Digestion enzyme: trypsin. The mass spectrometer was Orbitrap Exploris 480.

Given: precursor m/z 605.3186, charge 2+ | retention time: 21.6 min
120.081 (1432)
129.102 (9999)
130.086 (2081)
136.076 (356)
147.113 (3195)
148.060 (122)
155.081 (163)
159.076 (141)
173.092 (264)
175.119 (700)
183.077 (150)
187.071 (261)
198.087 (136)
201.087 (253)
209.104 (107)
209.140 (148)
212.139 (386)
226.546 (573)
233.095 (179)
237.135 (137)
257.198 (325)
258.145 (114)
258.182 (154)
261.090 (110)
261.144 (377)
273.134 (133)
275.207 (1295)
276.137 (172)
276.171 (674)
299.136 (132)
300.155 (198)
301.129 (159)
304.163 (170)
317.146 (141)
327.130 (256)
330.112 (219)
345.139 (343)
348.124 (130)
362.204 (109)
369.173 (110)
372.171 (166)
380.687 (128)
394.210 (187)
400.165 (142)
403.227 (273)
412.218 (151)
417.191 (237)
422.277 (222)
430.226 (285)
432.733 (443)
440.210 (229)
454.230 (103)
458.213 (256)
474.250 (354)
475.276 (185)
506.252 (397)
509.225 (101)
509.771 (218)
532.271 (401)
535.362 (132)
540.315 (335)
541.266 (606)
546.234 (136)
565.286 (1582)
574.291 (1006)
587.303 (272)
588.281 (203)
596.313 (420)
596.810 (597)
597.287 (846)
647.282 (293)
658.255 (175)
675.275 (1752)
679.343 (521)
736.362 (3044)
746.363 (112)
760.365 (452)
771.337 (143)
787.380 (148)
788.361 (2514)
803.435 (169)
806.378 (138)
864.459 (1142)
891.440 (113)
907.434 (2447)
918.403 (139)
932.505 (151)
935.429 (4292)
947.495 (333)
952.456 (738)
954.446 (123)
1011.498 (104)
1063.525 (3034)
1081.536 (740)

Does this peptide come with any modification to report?
Nope.

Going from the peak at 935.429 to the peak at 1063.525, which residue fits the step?
They sit 128.096 apart, and that matches lysine (K) (residue mass 128.095).

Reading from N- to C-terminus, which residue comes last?
Lysine (K).

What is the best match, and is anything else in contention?
MEREELFKK (confidence 99%)

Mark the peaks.
120.081 [imm F] | 129.102 [y1-18] | 130.086 [y1-17] | 147.113 [y1] | 233.095 [a2] | 257.198 [y2-18] | 258.182 [y2-17] | 261.090 [b2] | 275.207 [y2] | 400.165 [b3-17] | 417.191 [b3] | 422.277 [y3] | 475.276 [y7^2] | 532.271 [b8^2] | 535.362 [y4] | 546.234 [b4] | 596.313 [precursor-18^2] | 596.810 [precursor-17^2] | 647.282 [a5] | 658.255 [b5-17] | 675.275 [b5] | 760.365 [a6] | 771.337 [b6-17] | 788.361 [b6] | 907.434 [a7] | 918.403 [b7-17] | 935.429 [b7] | 1063.525 [b8]

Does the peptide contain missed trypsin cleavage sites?
2: after R3 and K8.

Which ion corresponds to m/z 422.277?
Assignment for m/z 422.277: y3, i.e. the last 3 residues (FKK), charge 1+.